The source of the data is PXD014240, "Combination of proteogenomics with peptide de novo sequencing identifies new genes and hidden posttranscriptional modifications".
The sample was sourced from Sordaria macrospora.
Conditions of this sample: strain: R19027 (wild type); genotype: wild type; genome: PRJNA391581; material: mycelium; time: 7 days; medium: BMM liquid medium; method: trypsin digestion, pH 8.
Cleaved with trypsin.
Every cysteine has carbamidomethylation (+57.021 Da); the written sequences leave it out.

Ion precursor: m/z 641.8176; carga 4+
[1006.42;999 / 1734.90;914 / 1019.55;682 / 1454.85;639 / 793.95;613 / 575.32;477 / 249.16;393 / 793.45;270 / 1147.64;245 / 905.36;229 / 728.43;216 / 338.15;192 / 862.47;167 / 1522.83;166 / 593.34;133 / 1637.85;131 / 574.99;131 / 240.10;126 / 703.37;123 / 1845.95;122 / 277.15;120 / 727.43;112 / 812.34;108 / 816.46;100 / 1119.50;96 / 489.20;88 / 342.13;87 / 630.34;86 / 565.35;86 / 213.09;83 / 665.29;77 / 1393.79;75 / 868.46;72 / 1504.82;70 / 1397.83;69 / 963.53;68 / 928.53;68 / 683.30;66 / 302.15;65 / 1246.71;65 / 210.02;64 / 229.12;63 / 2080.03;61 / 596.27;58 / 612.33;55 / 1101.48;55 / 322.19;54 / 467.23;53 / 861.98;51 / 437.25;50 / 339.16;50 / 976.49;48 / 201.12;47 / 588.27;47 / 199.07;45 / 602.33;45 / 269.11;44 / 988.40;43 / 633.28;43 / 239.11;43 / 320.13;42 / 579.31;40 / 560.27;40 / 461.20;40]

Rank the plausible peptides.
QQVEESEPDEFVKPLEDKVYR
Estimated confidence: 98%

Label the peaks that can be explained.
  239.11 b2-H2O
  240.10 b2-NH3
  342.13 int EPD
  437.25 y3
  467.23 b4-H2O
  489.20 int PDEF
  565.35 y4
  588.27 int PDEFV
  596.27 b5-H2O
  683.30 b6-H2O
  812.34 b7-H2O
  1019.55 y8
  1147.64 y9
  1246.71 y10
  1393.79 y11
  1504.82 y12-H2O
  1522.83 y12
  1637.85 y13
  1734.90 y14
  1845.95 y15-H2O
  2080.03 y17

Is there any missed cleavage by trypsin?
Missed cleavages: 1; C-terminal to K18.

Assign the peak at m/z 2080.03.
The signal at m/z 2080.03 corresponds to y17, namely the last 17 residues (ESEPDEFVKPLEDKVYR), charge 1+.